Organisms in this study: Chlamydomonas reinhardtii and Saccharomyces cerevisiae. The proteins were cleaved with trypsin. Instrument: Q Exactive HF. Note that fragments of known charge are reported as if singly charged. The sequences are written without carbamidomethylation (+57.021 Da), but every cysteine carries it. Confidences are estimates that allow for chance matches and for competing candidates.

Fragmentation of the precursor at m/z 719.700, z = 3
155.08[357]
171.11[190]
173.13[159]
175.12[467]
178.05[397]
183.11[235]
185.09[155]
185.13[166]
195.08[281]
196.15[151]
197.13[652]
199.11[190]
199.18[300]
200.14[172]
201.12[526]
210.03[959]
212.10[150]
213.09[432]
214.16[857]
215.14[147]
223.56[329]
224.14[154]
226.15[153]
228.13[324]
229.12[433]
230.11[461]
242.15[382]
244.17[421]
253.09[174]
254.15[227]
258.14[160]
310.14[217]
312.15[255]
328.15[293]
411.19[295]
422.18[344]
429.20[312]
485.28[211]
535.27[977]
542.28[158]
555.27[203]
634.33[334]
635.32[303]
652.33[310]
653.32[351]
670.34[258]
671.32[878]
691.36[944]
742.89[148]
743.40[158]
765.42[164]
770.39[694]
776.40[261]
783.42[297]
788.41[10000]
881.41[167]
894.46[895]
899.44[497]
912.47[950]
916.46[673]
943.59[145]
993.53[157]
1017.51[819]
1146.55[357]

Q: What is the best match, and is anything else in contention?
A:
1. QLPTETLEVETQPGVLCSR (confidence 99%)

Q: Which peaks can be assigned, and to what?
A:
155.08: int(PG)
171.11: int(PT-28)
175.12: y1
197.13: int(TL-18)
199.11: int(PT)
201.12: int(EV-28)
212.10: int(TQ-18)
214.16: a2
215.14: int(TL)
224.14: b2-18
229.12: int(EV)
230.11: int(TQ)
242.15: b2
254.15: int(PGV)
310.14: int(PTE-18)
328.15: int(PTE)
422.18: y3
429.20: int(PTET)
535.27: y4
542.28: int(PTETL)
634.33: y5
652.33: b6-18
653.32: b6-17
670.34: b6
671.32: int(PTETLE)
691.36: y6
765.42: b7-18
770.39: y7-18
783.42: b7
788.41: y7
894.46: b8-18
899.44: y8-17
912.47: b8
916.46: y8
993.53: b9-18
1017.51: y9
1146.55: y10

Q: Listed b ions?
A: b2, b6, b7 and b8.

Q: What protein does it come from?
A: Histidine biosynthesis trifunctional protein (HIS4, P00815, Saccharomyces cerevisiae), residues 454 to 472.

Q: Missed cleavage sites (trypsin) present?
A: Count: 0.